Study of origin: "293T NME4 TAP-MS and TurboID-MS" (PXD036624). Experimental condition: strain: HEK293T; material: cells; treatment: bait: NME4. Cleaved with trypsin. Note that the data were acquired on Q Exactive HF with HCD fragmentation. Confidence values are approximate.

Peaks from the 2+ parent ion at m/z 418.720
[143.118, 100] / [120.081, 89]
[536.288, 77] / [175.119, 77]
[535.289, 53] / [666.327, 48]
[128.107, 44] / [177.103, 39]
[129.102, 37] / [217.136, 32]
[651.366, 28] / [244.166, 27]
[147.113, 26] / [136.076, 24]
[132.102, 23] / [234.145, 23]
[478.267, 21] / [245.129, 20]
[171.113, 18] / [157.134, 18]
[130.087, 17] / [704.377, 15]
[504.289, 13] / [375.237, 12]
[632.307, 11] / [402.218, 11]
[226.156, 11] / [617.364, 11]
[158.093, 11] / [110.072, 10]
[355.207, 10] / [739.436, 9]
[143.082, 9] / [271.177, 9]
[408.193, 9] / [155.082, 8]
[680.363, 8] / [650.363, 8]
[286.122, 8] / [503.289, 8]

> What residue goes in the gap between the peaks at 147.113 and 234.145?
The peaks are 87.032 apart, matching serine (S) with residue mass 87.032.

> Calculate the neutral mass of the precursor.
The neutral mass is 835.425 Da, from (m/z − 1.00728) × 2.

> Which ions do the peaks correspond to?
y1 +K at 147.113 | y2 +S at 234.145 | y4 +PF at 478.267 | y5 +G at 535.289 | y6 +M at 666.327 | b2 +GL at 171.113 | y1-18 at 129.102 | y1-17 at 130.087 | a2 at 143.118 | int MGP at 286.122 | Imm-F at 120.081

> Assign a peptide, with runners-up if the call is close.
GLMGPFSK
Estimated confidence: 0.99

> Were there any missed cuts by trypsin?
No, none.

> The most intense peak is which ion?
The peak at m/z 143.118 belongs to a2, i.e. the first 2 residues (GL), charge 1+, minus CO.

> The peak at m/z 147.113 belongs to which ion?
The m/z 147.113 peak is y1, meaning the last residue (K), charge 1+.